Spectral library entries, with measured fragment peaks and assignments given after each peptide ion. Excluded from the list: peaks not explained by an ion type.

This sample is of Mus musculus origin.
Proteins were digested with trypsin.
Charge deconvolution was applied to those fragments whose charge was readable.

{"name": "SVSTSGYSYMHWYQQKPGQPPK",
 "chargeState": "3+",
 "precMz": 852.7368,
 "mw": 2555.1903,
 "moz": [101.0713, 110.0714, 129.1023, 136.0758, 147.1129, 159.1127, 161.0922, 169.0975, 171.0768, 187.1078, 189.0871, 244.1655, 256.1275, 274.1407, 323.2072, 341.2179, 357.1761, 623.3516, 751.4492, 1007.5729, 1142.0463, 1142.5380, 1170.6277, 1185.5626, 1356.7072, 1787.8679, 1874.8981, 2094.9910, 2182.0198],
 "I": [5.6, 5.6, 9.7, 6.2, 7.1, 100.0, 5.8, 4.1, 9.1, 34.4, 5.2, 10.4, 8.6, 7.2, 5.2, 70.8, 5.0, 38.6, 7.8, 6.1, 5.6, 10.4, 13.1, 17.3, 13.4, 7.5, 26.7, 33.2, 41.3],
 "ann": ["imm Q", "imm H", "y1-H2O", "imm Y", "y1", "a2", "internal-ST-CO", "b2-H2O", "internal-ST-H2O", "b2", "internal-ST", "y2", "b3-H2O", "b3", "y3-H2O", "y3", "b4-H2O", "y6", "y7", "y9", "y19++", "y19++ iso1", "y10", "y20++", "y11", "y14", "y15", "y17", "y18"]}
Match confidence: 99%

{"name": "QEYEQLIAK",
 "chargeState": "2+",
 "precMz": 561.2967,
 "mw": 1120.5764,
 "moz": [101.0717, 102.0555, 129.1028, 130.0868, 136.0762, 147.1133, 200.1397, 201.1239, 218.1509, 230.1146, 240.0987, 241.0793, 242.1511, 258.1092, 265.1190, 293.1144, 331.2344, 353.1826, 355.2352, 371.1927, 403.1635, 404.1481, 421.1729, 444.3193, 532.2065, 534.2564, 550.2214, 572.3785, 660.2653, 683.4070, 701.4229, 773.3506, 864.4775],
 "I": [14.6, 7.4, 41.9, 30.8, 100.0, 50.6, 9.7, 12.3, 55.3, 16.6, 18.9, 11.8, 5.2, 21.4, 9.6, 22.4, 25.7, 9.8, 5.7, 10.4, 5.2, 13.7, 29.5, 22.6, 6.9, 5.8, 6.1, 9.3, 17.6, 3.9, 8.6, 12.7, 6.0],
 "ann": ["a1", "imm E", "y1-H2O", "y1-NH3", "imm Y", "y1", "y2-H2O", "y2-NH3", "y2", "a2", "b2-H2O", "b2-NH3", "internal-QL", "b2", "internal-EY-CO", "internal-EY", "y3", "internal-EQL-H2O", "internal-QLI", "internal-EQL", "b3-H2O", "b3-NH3", "b3", "y4", "b4-H2O", "internal-YEQL", "b4", "y5", "b5-H2O", "y6-H2O", "y6", "b6-H2O", "y7"]}
Match confidence: 99%